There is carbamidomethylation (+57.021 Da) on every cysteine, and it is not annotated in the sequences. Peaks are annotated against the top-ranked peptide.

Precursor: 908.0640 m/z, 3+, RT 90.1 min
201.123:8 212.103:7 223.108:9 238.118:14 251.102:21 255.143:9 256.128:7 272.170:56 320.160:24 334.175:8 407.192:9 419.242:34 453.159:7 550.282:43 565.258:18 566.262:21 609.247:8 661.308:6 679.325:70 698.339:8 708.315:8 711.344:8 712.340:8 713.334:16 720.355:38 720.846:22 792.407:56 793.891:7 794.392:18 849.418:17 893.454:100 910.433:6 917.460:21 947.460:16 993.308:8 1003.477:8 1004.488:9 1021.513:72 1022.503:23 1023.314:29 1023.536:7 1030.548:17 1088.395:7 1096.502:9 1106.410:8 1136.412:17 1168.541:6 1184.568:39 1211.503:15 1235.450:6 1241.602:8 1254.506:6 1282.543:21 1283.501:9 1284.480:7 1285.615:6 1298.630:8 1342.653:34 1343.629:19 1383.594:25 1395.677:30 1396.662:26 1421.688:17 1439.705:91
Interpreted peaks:
272.170,y2
419.242,y3
550.282,y4
679.325,y5
792.407,y6
893.454,y7
1021.513,y8
1184.568,y9
1285.615,y10
1342.653,y11
1439.705,y12
720.355,y12²⁺
793.891,y13²⁺
320.160,b3
407.192,b4
609.247,b6
708.315,b7
1023.314,b9
1136.412,b10
1283.501,b11
255.143,y2-NH3
661.308,y5-H2O
1004.488,y8-NH3
1421.688,y12-H2O
711.344,y12-H2O²⁺
223.108,internal-YS-CO
238.118,internal-PGT-H2O
251.102,internal-YS
256.128,internal-PGT
453.159,internal-YSSD
Peptide matches:
1. GVYSSDVFDIFPGTYQTLEMFPR with an iron(III) ion in place of three protons (+52.911 Da) (unlocalised) (90%)
Protein match: Ceruloplasmin (CP, P00450) | Location: 1009-1031 | Taxon: Homo sapiens

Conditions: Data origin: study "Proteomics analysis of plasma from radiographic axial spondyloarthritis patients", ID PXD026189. This sample is of Homo sapiens origin. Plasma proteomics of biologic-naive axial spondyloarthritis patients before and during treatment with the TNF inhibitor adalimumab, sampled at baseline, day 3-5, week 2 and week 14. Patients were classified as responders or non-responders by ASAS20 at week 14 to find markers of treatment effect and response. Digestion: trypsin. MS/MS acquired on Q Exactive HF.